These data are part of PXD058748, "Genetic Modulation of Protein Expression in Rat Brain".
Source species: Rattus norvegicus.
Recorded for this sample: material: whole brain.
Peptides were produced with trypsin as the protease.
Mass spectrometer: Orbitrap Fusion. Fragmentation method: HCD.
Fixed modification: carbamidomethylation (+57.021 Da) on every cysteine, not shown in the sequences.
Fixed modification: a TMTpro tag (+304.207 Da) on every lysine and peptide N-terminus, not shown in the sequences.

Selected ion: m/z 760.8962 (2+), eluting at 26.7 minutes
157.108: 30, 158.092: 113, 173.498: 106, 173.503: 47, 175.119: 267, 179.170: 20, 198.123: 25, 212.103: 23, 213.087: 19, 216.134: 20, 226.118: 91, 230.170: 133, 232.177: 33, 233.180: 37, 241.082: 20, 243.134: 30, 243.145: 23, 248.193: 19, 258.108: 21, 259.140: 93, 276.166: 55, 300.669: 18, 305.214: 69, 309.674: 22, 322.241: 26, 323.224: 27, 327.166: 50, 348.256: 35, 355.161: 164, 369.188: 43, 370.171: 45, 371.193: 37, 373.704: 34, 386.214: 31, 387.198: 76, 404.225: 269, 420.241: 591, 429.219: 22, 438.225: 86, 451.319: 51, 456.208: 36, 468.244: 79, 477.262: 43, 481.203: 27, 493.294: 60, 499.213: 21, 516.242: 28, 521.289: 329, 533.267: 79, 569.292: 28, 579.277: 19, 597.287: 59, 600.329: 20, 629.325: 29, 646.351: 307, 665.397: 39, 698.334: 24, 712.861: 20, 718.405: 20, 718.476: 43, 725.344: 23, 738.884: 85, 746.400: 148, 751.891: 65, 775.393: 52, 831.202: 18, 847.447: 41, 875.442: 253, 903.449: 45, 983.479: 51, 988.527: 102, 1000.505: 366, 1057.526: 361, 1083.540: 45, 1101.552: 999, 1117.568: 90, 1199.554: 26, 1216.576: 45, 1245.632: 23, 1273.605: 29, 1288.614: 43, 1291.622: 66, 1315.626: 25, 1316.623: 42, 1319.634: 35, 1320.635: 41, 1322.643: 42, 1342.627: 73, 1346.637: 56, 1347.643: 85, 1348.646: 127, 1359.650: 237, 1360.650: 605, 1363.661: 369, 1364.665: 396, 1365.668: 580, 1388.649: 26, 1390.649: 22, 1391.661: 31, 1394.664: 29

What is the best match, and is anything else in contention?
DTPQELEQTR
Confidence in the match: high, 99%

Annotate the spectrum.
157.108 → y1-H2O+
158.092 → y1-NH3+
175.119 → y1+
198.123 → internal-PQ-CO
226.118 → internal-PQ
243.134 → internal-EL
258.108 → internal-QE
259.140 → y2-NH3+
276.166 → y2+
305.214 → tag ion
327.166 → internal-TPQ
355.161 → internal-PQE
371.193 → internal-QEL
386.214 → y3-H2O+
387.198 → y3-NH3+
404.225 → y3+
420.241 → b1+
456.208 → internal-TPQE
468.244 → internal-PQEL
493.294 → a2+
516.242 → y4-NH3+
521.289 → b2+
533.267 → y4+
597.287 → internal-PQELE
600.329 → b3-H2O+
629.325 → y5-NH3+
646.351 → y5+
718.405 → a4+
725.344 → internal-PQELEQ
746.400 → b4+
751.891 → p-H2O++
775.393 → y6+
847.447 → a5+
875.442 → b5+
903.449 → y7+
983.479 → y8-NH3+
988.527 → b6+
1000.505 → y8+
1083.540 → y9-H2O+
1101.552 → y9+
1117.568 → b7+
1245.632 → b8+